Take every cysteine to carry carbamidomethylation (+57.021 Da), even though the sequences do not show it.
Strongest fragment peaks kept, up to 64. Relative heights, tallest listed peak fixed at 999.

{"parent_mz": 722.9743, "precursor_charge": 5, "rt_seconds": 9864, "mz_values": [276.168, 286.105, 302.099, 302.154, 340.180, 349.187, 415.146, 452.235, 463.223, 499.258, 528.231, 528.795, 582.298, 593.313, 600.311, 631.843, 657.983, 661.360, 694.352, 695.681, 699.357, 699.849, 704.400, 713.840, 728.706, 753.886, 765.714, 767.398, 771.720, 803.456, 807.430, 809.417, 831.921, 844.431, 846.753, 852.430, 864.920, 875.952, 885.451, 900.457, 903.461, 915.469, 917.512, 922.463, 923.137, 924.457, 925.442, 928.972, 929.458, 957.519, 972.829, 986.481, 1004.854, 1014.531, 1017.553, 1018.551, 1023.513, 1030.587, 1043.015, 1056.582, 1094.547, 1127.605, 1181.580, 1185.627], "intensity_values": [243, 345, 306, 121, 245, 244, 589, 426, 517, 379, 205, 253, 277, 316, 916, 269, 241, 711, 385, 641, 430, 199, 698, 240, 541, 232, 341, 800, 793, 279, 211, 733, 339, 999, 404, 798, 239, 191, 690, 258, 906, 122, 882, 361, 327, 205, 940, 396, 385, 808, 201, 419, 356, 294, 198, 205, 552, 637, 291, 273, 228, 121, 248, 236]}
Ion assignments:
340.180: b6-H2O++
349.187: b6++
499.258: b4
528.795: b9++
582.298: b5-H2O
593.313: b10++
600.311: b5
657.983: y18+++
661.360: y12++
695.681: y19+++
728.706: y20+++
767.398: y14++
771.720: y21+++
809.417: y22+++
831.921: y15++
844.431: b7
852.430: y23+++
885.451: y24+++
900.457: y16++
903.461: parent++++
923.137: y25+++
928.972: y17++
957.519: b8
986.481: y18++
1043.015: y19++
1056.582: b9
1185.627: b10
Peptide: RDVQTPFLVELEVLDGHEPDGGQRLAQAVHER
Reliability: 0.99
Modified residues: none
Formula: C156H248N48O51
Mass error: +1.7 ppm
Intensity explained: 52%
Bond coverage: 16 of 31
Residues whose order the peaks leave open: R1-Q4, P19-D20, G21-R32

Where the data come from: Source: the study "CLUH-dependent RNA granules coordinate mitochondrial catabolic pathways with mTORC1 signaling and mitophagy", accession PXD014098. Source organism: Mus musculus. Experimental condition: material: primary hepatocytes; genotype: liver-specific Cluh knockout. Cleaved with trypsin. Fragmentation: HCD; instrument: Q Exactive.